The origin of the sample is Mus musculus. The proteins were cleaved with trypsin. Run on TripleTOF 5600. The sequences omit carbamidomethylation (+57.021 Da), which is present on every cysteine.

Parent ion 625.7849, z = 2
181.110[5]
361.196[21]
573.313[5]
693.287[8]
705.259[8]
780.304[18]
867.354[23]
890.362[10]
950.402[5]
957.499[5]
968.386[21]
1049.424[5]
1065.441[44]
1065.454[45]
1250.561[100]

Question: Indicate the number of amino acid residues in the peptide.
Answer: Number of residues: 11.

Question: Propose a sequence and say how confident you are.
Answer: GKPTSSGCDWR (confidence 0.99)

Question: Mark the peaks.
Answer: {"prec": 1250.561, "y9": 1065.441, "y7": 867.354, "y2": 361.196, "y8": 968.386, "y6": 780.304, "b9": 890.362, "y5": 693.287}

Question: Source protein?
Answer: Excitatory amino acid transporter 3 (Slc1a1, P51906), residues 2 to 12.

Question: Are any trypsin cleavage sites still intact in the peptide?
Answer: There are none.

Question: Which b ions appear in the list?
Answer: b9.

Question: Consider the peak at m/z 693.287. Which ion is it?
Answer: m/z 693.287: y5, the last 5 residues (GCDWR), charge 1+.